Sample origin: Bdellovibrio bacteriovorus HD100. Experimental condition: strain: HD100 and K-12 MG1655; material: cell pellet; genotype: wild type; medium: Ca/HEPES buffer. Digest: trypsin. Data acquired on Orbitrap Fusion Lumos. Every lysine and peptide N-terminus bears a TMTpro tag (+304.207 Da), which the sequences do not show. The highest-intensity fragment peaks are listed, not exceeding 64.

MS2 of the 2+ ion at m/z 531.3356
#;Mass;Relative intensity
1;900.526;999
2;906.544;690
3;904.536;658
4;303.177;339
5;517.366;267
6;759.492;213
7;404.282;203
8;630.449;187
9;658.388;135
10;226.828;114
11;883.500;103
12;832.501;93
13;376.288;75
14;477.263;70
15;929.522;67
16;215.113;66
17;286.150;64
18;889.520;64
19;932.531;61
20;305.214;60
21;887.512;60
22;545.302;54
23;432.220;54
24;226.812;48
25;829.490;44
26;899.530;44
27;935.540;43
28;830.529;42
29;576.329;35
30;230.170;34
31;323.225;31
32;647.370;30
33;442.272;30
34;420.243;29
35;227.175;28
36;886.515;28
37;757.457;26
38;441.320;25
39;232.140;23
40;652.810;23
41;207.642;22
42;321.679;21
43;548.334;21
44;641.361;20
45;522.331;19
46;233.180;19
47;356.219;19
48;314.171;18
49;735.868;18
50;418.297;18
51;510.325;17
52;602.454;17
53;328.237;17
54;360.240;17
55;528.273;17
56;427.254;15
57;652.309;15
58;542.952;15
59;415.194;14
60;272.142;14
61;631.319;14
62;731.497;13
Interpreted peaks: 232.140 -> y(2), 303.177 -> y(3), 432.220 -> y(4), 545.302 -> y(5), 658.388 -> y(6), 404.282 -> b(1), 517.366 -> b(2), 630.449 -> b(3), 759.492 -> b(4), 830.529 -> b(5), 215.113 -> y(2)-NH3, 286.150 -> y(3)-NH3, 415.194 -> y(4)-NH3, 528.273 -> y(5)-NH3, 641.361 -> y(6)-NH3, 376.288 -> a(1), 602.454 -> a(3), 731.497 -> a(4), 522.331 -> parent-H2O^2+, 314.171 -> internal IEA, 356.219 -> internal LIE, 427.254 -> internal LIEA, 305.214 -> cleaved tag
Top hit: VLIEAGR
Assignment confidence: 99%
Chemical formula: C41[13C]7H85N11[15N]2O13
Calculated monoisotopic mass: 1060.6565 Da
Mass error: +0.1 ppm
Bonds covered: 5 of 6
From protein: Uncharacterized protein (pilF, Q6MGU2)
Location: 104-110
Species: Bdellovibrio bacteriovorus
Order taken from the database: G6-R7